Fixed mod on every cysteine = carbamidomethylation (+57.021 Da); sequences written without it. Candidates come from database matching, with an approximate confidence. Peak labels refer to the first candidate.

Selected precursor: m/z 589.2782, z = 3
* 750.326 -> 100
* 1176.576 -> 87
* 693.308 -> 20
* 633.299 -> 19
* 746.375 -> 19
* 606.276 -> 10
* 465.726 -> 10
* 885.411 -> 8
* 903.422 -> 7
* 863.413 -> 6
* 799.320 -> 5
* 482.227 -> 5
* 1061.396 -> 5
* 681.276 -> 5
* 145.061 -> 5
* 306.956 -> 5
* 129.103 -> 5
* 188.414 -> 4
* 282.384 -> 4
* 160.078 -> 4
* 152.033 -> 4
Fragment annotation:
606.28 → y6
693.31 → y7 +S
750.33 → y8 +G
863.41 → y9 +I
145.06 → b2 +SG
903.42 → b12
129.10 → y1-H2O
885.41 → b12-H2O
Putative peptide: SGSVGVSGGGSAIGSGGSEEK (confidence 0.90)
Modifications: none
Monoisotopic mass: 1764.8126 Da
Mass error: +0.1 ppm
Protein match: Elongin-C (LOC113494207, A0A7E5VIV0)
Position in protein: 26-46
Organism: Trichoplusia ni
Residues whose order the peaks leave open: S1-G2, S3-A12, G16-K21

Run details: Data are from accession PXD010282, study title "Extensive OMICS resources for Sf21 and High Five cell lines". Species in the dataset: Spodoptera frugiperda and Trichoplusia ni. Digest: trypsin. Fragments with a clear isotope pattern were recalculated as singly charged ions.